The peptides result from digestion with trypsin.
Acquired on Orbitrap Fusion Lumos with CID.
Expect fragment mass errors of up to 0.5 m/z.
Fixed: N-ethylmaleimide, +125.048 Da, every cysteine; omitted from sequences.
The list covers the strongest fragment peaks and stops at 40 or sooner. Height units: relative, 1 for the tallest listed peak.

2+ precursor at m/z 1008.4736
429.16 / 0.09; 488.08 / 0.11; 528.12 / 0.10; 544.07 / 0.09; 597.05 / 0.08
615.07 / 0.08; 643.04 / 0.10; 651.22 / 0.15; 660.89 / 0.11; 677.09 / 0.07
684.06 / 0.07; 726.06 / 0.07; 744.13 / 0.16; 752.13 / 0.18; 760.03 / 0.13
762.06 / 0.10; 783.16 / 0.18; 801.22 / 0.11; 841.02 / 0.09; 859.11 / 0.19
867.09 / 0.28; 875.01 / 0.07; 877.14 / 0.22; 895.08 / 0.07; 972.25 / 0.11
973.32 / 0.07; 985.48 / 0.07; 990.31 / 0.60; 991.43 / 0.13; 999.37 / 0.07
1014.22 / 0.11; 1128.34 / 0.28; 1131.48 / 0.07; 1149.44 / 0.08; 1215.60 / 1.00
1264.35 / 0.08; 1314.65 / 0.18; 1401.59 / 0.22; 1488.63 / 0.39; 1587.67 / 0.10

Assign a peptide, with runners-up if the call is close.
WLEVSSVSNFDTYQANR
Chance of being right: 99%
Could also be: none

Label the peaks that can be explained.
  1215.60 y10
  1488.63 y13
  1128.34 y9
  867.09 y7
  1401.59 y12
  859.11 y15++
  1314.65 y11
  752.13 y6
  783.16 b7-H2O
  651.22 y5
  488.08 y4
  801.22 b7
  1014.22 y8
  1587.67 y14
  528.12 b4
  429.16 b3
  597.05 b5-H2O
  1149.44 b10
  615.07 b5
  1264.35 b11
  985.48 b9-NH3
  999.37 prec-H2O++
  1131.48 b10-H2O
  684.06 b6-H2O

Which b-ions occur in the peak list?
b3, b4, b5, b7, b10 and b11.

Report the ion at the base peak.
The peak at m/z 1215.60 comes from y10, that is, the last 10 residues (SNFDTYQANR), charge 1+.

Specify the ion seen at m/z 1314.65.
m/z 1314.65 = y11; the last 11 residues (VSNFDTYQANR), charge 1+.

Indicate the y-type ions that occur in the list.
y4, y5, y6, y7, y8, y9, y10, y11, y12, y13, y14 and y15.